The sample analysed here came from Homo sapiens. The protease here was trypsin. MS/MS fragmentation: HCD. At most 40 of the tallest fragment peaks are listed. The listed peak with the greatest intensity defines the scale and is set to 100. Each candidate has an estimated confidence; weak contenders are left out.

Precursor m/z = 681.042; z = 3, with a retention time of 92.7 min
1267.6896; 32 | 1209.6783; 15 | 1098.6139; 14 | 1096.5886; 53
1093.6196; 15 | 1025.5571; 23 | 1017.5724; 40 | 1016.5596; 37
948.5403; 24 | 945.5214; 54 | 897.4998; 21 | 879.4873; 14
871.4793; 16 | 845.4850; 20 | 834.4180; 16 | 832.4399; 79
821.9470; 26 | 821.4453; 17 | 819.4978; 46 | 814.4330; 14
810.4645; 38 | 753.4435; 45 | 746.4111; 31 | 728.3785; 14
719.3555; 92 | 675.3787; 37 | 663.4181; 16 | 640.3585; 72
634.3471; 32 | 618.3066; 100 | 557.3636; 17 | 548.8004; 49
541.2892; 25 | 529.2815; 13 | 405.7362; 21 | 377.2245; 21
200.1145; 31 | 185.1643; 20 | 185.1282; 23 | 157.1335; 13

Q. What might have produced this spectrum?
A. [Carbamyl]-RPLMVLGSQALLTPTSADK (secure)

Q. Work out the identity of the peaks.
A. 618.3066 = y6; 719.3555 = y7; 832.4399 = y8; 945.5214 = y9; 1016.5596 = y10; 200.1145 = b1; 541.2892 = b4; 640.3585 = b5; 753.4435 = b6; 377.2245 = b6^2+; 810.4645 = b7; 405.7362 = b7^2+; 897.4998 = b8; 1025.5571 = b9; 1096.5886 = b10; 548.8004 = b10^2+; 1209.6783 = b11; 814.4330 = y8-H2O; 879.4873 = b8-H2O; 157.1335 = internal-AL-CO; 185.1282 = internal-AL

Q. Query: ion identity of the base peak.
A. mz=618.3066; ion=y6; description=the last 6 residues (PTSADK), charge 1+